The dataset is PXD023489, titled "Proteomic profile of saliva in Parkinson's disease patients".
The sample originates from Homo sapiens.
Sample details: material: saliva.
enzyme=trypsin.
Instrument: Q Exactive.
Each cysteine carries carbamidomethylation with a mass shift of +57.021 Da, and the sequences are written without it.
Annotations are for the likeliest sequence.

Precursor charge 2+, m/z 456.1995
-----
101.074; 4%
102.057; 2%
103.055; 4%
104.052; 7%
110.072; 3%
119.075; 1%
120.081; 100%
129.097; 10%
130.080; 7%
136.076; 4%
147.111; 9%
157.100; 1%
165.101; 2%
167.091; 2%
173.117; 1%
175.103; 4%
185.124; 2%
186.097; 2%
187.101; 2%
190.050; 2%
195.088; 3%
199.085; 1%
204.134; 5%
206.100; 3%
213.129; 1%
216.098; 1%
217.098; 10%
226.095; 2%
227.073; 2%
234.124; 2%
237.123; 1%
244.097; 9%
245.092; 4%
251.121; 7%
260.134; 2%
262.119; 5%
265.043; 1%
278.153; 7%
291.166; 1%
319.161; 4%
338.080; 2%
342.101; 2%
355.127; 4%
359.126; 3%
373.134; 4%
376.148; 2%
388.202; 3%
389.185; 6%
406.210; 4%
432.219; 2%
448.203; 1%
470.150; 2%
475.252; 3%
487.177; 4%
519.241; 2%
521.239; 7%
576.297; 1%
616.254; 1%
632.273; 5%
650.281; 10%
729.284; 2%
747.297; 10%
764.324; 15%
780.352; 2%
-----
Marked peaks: 147.111 y1+, 278.153 y2+, 406.210 y3+, 521.239 y4+, 650.281 y5+, 764.324 y6+, 262.119 b2+, 388.202 y3-H2O+, 389.185 y3-NH3+, 632.273 y5-H2O+, 747.297 y6-NH3+, 245.092 b2-NH3+, 234.124 a2+, 355.127 int(EDQ-H2O), 373.134 int(EDQ), 487.177 int(NEDQ), 104.052 immonium M, 120.081 immonium F
Call: FNEDQMK
Conf.: firm, 99%
Elemental formula: C38H58N10O14S
Theoretical neutral mass: 910.3855 Da
Intensity explained: 61%
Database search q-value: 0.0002
From protein: Mucin-5B (MUC5B, Q9HC84)
Species: Homo sapiens
Precursor neutral mass: 910.384 Da
Residues whose order the peaks leave open: none